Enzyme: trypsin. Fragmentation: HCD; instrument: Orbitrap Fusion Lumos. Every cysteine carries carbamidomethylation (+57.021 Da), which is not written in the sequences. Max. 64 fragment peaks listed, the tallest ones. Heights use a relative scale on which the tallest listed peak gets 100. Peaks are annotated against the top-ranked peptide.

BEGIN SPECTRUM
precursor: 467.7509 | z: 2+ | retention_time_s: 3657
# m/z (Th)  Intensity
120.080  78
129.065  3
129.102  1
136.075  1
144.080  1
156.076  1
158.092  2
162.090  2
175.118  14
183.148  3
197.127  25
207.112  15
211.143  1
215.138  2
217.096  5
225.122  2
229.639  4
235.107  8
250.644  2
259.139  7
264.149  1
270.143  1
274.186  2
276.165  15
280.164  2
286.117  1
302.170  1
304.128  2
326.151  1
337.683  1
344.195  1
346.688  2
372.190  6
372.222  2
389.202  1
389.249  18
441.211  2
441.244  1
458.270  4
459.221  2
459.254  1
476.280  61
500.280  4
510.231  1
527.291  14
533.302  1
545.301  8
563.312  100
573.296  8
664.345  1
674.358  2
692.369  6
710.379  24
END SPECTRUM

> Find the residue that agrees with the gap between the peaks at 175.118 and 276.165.
A residue mass of 101.048, that of threonine (T), matches the observed gap of 101.047.

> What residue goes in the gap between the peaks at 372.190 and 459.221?
Spacing 87.031 -> serine (S), residue mass 87.032.

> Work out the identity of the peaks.
175.12 y1 +R; 276.17 y2 +T; 389.25 y3 +L; 476.28 y4 +S; 563.31 y5 +S; 710.38 y6 +F; 225.12 b2 +[-17.0265]-QI; 372.19 b3 +F; 459.22 b4 +S; 158.09 y1-NH3; 259.14 y2-NH3; 372.22 y3-NH3; 458.27 y4-H2O; 459.25 y4-NH3; 229.64 y4-H2O++; 545.30 y5-H2O; 692.37 y6-H2O; 346.69 y6-H2O++; 207.11 b2-H2O; 441.21 b4-H2O; 197.13 a2; 344.20 a3; 215.14 internal-LT; 217.10 internal-FS-H2O; 235.11 internal-FS; 302.17 internal-SLT; 389.20 internal-SSLT; 120.08 F immonium

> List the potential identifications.
[-17.0265]-QIFSSLTR (confidence 0.99)

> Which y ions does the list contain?
y1, y2, y3, y4, y5 and y6.

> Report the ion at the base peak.
Assignment for m/z 563.312: y5, i.e. the last 5 residues (SSLTR), charge 1+.

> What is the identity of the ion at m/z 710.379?
The peak at m/z 710.379 is y6: the last 6 residues (FSSLTR), charge 1+.

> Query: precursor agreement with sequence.
We calculate m/z 467.7533, so the error is -5.1 ppm.